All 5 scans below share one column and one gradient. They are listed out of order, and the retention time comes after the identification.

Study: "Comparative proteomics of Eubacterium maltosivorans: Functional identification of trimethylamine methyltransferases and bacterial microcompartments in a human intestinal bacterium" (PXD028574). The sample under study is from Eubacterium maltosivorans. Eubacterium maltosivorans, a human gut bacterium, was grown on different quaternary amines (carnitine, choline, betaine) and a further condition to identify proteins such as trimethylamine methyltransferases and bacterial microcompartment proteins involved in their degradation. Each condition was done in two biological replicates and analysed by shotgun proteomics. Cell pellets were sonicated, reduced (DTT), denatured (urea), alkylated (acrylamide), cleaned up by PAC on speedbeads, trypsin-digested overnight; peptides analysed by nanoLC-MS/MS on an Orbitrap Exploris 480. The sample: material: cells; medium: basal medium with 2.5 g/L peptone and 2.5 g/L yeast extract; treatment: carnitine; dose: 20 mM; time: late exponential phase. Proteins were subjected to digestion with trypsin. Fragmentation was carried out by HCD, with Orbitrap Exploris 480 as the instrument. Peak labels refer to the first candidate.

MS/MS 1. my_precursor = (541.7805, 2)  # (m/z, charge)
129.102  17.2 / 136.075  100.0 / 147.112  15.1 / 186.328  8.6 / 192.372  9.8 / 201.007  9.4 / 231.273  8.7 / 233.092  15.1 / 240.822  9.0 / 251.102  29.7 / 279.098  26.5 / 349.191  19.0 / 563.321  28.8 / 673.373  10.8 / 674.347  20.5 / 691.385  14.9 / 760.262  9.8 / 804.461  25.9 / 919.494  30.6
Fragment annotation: y1-H2O (129.10) | Imm-Y (136.08) | y1 (147.11) | a2 (251.10) | b2 (279.10) | y3 (349.19) | y5 (563.32) | y6-H2O (673.37) | y6-NH3 (674.35) | y6 (691.39) | y7 (804.46) | y8 (919.49)
Peptide candidates:
1) YDLQTIAMK (99%)
Eluted at 23.3 min

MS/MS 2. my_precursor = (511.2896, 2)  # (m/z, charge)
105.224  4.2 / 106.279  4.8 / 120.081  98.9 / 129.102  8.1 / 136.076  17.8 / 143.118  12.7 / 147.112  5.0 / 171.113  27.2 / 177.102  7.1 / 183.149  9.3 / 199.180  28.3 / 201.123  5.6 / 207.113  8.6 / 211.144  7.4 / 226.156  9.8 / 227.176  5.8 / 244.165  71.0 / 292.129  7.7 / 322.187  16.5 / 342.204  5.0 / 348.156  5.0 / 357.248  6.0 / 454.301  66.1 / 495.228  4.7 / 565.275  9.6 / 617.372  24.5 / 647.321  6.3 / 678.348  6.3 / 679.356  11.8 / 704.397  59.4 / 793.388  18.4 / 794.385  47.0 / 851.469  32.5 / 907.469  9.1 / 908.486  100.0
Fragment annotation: Imm-F (120.08) | y1-H2O (129.10) | Imm-Y (136.08) | a2 (143.12) | y1 (147.11) | b2 (171.11) | PL-CO internal (183.15) | PL internal (211.14) | y2-H2O (226.16) | y2 (244.17) | GFS internal (292.13) | SYP internal (348.16) | y3 (357.25) | y4 (454.30) | b6-H2O (647.32) | y6 (704.40) | y7 (851.47) | y8 (908.49)
Peptide candidates:
1) LGFSYPLPK (99%)
Eluted at 27.6 min

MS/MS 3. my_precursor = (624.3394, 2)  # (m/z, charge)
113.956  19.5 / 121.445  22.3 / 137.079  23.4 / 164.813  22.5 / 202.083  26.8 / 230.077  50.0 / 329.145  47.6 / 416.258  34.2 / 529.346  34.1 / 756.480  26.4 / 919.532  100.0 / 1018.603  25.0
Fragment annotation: a2 (202.08) | b2 (230.08) | b3 (329.15) | y4 (416.26) | y5 (529.35) | y7 (756.48) | y8 (919.53) | y9 (1018.60)
Peptide candidates:
1) NDVYNLLGIRA (99%)
Eluted at 34.2 min

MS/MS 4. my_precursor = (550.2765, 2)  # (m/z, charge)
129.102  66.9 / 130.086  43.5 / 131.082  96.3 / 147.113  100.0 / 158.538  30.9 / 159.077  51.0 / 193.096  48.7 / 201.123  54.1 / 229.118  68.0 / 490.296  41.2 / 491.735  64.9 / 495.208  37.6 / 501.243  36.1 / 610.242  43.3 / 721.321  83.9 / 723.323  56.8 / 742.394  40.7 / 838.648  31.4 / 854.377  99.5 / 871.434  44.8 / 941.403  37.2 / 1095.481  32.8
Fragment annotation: y1-H2O (129.10) | y1-NH3 (130.09) | y1 (147.11) | a2 (201.12) | b2 (229.12) | y8-H2O++ (491.74) | b5 (610.24) | b6 (723.32) | y6 (742.39) | b7 (854.38) | y7 (871.43)
Peptide candidates:
1) VEEHDIMVK (99%)
Eluted at 9.5 min

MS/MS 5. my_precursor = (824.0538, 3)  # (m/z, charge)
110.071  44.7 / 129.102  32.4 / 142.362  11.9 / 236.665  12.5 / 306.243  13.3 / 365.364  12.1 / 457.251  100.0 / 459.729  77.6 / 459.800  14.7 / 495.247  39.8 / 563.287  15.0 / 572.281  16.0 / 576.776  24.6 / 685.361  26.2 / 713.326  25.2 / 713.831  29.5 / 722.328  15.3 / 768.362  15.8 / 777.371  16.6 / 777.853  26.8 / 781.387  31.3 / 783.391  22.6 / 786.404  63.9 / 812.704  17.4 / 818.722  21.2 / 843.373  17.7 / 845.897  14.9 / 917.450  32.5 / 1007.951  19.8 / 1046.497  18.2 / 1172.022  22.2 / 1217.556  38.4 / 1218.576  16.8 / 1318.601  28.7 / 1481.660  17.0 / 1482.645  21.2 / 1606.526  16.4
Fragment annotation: Imm-H (110.07) | y4 (457.25) | b8++ (459.73) | b9++ (495.25) | y5 (572.28) | b10++ (576.78) | y6 (685.36) | b13++ (713.33) | b13++ 13C (713.83) | b7 (781.39) | y7 (786.40) | y8 (917.45) | y11 (1217.56) | y12 (1318.60) | y13 (1481.66)
Peptide candidates:
1) KGYMTTVHAYTGDQMTLDGPQR (99%)
Eluted at 22.1 min